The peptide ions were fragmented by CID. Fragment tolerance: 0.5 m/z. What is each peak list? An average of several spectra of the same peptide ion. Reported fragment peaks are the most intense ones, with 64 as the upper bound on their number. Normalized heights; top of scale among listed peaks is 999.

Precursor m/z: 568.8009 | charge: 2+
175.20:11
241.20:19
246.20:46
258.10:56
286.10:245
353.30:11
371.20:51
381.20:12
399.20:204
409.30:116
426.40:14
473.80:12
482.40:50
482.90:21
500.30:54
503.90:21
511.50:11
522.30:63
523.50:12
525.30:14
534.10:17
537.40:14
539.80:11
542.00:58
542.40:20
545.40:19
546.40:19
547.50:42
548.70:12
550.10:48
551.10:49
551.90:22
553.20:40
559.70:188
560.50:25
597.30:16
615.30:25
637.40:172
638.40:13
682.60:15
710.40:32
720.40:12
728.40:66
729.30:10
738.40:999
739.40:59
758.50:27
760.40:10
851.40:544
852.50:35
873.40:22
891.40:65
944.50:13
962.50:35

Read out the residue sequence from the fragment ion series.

With a charge of 2+, the precursor at m/z 568.8009 amounts to 1135.587 Da as a neutral molecule.

y ladder from the C-terminus, baseline water + proton = 19.018:
y2 246.20: +227.18 = a gap that fits A + R, or K/Q + V, or L/I + N (order open)
y3 409.30: +163.10 = Y
y4 522.30: +113.00 = L/I
y5 637.40: +115.10 = D
y6 738.40: +101.00 = T
y7 851.40: +113.00 = L/I
From the final y ion to the full peptide (MH+): 285.19 = a gap that fits E + R, or V + W (order open)

b ladder, starting at 1.007 for a proton, read from the N-terminus:
b 286.10: +285.09 = a gap that fits E + R, or V + W (order open)
b 399.20: +113.10 = L/I
b 500.30: +101.10 = T
b 615.30: +115.00 = D
b 728.40: +113.10 = L/I
b 891.40: +163.00 = Y
b 962.50: +71.10 = A
Gap between the last b ion and the whole peptide (MH+, less water): 156.08 = R

Sequence with mass gaps: <285.09>LTDLYAR. L stands for leucine or isoleucine, which have the same mass.

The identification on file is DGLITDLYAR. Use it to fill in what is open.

DGL weighs 285.132, for the gap of 285.09.
Peptide mass: 1135.587 Da (calculated).

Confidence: very strong, 99%
Interpreted peaks: y2 = 246.20, a3 = 258.10, b3 = 286.10, a4 = 371.20, b4 = 399.20, y3 = 409.30, b5-H2O = 482.40, y8(2+) = 482.90, b5 = 500.30, y4 = 522.30, p-H2O(2+) = 559.70, b6 = 615.30, y5 = 637.40, y5+i = 638.40, b7-H2O = 710.40, b7 = 728.40, b7+i = 729.30, y6 = 738.40, y6+i = 739.40, y7 = 851.40, y7+i = 852.50, b8-H2O = 873.40, b8 = 891.40, b9 = 962.50